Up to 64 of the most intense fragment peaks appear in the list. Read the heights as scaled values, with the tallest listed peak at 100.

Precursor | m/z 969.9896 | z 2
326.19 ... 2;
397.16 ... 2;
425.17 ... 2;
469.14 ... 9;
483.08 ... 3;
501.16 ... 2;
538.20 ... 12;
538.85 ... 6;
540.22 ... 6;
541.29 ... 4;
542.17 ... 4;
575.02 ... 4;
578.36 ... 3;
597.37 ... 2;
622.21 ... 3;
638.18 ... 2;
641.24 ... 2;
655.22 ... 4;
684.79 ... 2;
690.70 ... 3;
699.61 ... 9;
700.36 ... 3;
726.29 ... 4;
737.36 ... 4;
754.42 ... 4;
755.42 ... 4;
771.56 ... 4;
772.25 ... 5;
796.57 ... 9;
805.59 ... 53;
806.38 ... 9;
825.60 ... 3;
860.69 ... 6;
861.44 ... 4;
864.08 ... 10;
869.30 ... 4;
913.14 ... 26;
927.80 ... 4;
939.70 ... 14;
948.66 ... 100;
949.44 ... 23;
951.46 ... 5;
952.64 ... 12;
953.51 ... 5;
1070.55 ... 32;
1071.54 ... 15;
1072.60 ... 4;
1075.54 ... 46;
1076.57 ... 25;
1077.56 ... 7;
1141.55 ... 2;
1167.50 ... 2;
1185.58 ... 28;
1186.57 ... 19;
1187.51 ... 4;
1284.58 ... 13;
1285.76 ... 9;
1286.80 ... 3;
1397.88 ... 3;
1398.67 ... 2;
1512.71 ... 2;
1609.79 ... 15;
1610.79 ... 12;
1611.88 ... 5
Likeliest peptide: [+43.0058]-ASQPDLVDTPTSSKPQPK
Estimated confidence: 0.80
Alternative assignments: anything else [0.20]
Precursor neutral mass: 1937.965 Da
Annotation: 469.14 [y4+]; 542.17 [b5+]; 597.37 [y5+]; 638.18 [b6-NH3+]; 655.22 [b6+]; 699.61 [y13++]; 726.29 [a7+]; 737.36 [b7-NH3+]; 771.56 [y7+]; 796.57 [y15-H2O++]; 805.59 [y15++]; 869.30 [b8+]; 913.14 [y17++]; 951.46 [y9-H2O+]; 1070.55 [y10+]; 1071.54 [y10+ iso1]; 1167.50 [y11-H2O+]; 1185.58 [y11+]; 1186.57 [y11+ iso1]; 1284.58 [y12+]; 1285.76 [y12+ iso1]; 1512.71 [y14+]; 1609.79 [y15+]; 1610.79 [y15+ iso1]

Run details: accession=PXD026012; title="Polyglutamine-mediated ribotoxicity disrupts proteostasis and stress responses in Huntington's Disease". Species listed for the study: Homo sapiens and Mus musculus. Recorded for this sample: method: CID, ion trap MS/MS peak list (MaxQuant). The digestion used trypsin. Fragment masses are of low resolution, good to about 0.5 m/z.